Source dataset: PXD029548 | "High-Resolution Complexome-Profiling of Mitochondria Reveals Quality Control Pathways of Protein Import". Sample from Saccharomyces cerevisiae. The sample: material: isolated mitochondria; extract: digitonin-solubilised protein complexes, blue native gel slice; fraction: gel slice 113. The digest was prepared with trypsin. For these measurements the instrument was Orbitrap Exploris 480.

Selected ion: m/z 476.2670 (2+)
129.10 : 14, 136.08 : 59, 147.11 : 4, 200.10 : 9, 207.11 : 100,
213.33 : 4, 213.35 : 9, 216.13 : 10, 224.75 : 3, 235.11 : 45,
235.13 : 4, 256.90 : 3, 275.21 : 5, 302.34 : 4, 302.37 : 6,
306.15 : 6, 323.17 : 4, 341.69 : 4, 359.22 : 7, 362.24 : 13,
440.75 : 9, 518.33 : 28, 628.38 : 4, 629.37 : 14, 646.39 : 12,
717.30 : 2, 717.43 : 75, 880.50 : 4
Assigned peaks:
- 147.11: y1+
- 275.21: y2+
- 362.24: y3+
- 518.33: y5+
- 646.39: y6+
- 717.43: y7+
- 359.22: y7++
- 880.50: y8+
- 440.75: y8++
- 235.11: b2+
- 306.15: b3+
- 129.10: y1-H2O+
- 628.38: y6-H2O+
- 629.37: y6-NH3+
- 207.11: a2+
- 200.10: int(AQ)
- 216.13: int(SK)
- 136.08: imm(Y)
Matches:
1. AYAQGVSKK [99%]
Calculated monoisotopic mass: 950.5185 Da | Cleavages seen: 7 of 8 | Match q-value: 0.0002 | Neutral mass: 950.519 Da | Residues whose order the peaks leave open: G5-V6